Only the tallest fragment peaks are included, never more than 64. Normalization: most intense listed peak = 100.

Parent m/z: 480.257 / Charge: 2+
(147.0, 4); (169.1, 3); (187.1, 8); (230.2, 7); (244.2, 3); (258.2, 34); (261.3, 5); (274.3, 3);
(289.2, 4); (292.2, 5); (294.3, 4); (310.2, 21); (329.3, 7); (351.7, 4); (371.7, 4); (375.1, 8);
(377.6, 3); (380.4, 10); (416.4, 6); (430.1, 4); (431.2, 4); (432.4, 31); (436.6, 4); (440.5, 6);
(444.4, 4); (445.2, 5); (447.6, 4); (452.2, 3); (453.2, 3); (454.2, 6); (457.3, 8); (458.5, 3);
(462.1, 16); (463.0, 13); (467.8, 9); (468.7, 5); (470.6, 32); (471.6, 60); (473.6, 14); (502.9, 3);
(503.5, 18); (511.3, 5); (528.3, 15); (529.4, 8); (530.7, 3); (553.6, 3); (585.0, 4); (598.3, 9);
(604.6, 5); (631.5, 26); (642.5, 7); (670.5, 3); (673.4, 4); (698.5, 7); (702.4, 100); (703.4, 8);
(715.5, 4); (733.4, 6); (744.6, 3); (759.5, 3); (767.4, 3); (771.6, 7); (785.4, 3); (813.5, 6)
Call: AWAQAGTVR [99%]
Modifications: none | Explained intensity: 51% | Cleavages seen: 6 of 8 | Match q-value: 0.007 | Neutral mass: 958.499 Da
Peak annotations: 274.3 y2, 432.4 y4, 503.5 y5, 631.5 y6, 702.4 y7, 258.2 b2, 329.3 b3, 457.3 b4, 528.3 b5, 785.4 b8, 511.3 b5-NH3, 767.4 b8-H2O, 230.2 a2, 471.6 p-H2O^2+, 703.4 y7 isotope

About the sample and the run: Organisms in this study: Bathymodiolus thermophilus and Bathymodiolus azoricus. Sample conditions: material: gill tissue. Protein cleavage by trypsin. MS2 resolution: low (0.5 m/z tolerance).